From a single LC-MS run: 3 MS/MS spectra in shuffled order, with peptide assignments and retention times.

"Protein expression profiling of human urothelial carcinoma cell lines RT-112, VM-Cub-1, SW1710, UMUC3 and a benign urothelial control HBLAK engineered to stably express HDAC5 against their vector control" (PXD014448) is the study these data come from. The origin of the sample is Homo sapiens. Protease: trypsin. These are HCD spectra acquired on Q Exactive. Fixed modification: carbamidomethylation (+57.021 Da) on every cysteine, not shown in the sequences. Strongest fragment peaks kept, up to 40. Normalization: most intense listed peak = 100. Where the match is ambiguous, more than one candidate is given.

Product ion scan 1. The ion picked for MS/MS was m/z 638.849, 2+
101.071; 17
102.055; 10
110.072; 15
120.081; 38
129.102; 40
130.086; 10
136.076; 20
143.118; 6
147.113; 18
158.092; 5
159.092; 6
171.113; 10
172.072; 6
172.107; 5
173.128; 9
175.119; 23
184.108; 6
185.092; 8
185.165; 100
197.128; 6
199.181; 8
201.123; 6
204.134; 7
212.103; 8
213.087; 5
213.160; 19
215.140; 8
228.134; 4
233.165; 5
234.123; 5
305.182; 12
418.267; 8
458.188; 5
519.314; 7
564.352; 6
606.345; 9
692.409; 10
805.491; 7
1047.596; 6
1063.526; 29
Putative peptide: QTNQLQYLLR
Certainty: very likely
Interpreted peaks: a1 = 101.071, immonium Y = 136.076, y1-17 = 158.092, y1 = 175.119, b2-18 = 212.103, b2-17 = 213.087, y4 = 564.352, y5 = 692.409, y6 = 805.491, y8 = 1047.596
Eluted at 46.7 min

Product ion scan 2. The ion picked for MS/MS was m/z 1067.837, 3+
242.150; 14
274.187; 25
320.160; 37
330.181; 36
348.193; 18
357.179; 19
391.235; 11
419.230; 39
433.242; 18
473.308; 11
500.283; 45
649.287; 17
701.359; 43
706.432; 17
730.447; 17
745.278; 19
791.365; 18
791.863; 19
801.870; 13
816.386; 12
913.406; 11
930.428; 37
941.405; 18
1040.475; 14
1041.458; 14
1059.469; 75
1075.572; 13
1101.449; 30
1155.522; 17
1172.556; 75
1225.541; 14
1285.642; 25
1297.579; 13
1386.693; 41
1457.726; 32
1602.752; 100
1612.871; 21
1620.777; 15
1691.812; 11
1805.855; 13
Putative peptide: LQDPKDDECPVVNAYATLIENDSNPEVR
Certainty: near certain
Interpreted peaks: b2 = 242.150, y2 = 274.187, b3 = 357.179, y4 = 500.283, b11^2 = 649.287, y6 = 701.359, internal PKDDEC = 745.278, b14^2 = 791.365, b14^2 isotope = 791.863, y7 = 816.386, y8-17 = 913.406, y8 = 930.428, y9-18 = 1041.458, y9 = 1059.469, b9 = 1101.449, y10-17 = 1155.522, y10 = 1172.556, y11 = 1285.642, b11 = 1297.579, y12 = 1386.693, y13 = 1457.726, y14 = 1620.777, y15 = 1691.812, y16 = 1805.855
Further peaks fit a co-eluting peptide: VTFALPDDAETEDTGVLNVK, 2+, precursor 1067.53. Ions: b3 = 348.193, b4 = 419.230, y4 = 473.308, y7 = 730.447, y15 = 1602.752
Eluted at 92.7 min

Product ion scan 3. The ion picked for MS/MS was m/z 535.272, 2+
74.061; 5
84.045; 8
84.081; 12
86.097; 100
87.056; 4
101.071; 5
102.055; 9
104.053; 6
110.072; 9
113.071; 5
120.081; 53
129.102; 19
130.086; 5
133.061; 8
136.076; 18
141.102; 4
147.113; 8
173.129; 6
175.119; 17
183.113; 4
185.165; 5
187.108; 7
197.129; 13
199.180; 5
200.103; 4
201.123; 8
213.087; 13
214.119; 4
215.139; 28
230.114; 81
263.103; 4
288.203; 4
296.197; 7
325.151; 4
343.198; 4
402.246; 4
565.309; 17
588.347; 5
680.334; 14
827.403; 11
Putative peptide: ELFDYNLR
Certainty: near certain
Interpreted peaks: immonium E-18 = 84.045, immonium L/I = 86.097, immonium N = 87.056, a1 = 102.055, immonium F = 120.081, immonium Y = 136.076, y1 = 175.119, a2 = 215.139, internal FD = 263.103, y2 = 288.203, y3 = 402.246, y4 = 565.309, y5 = 680.334, y6 = 827.403
Eluted at 55.0 min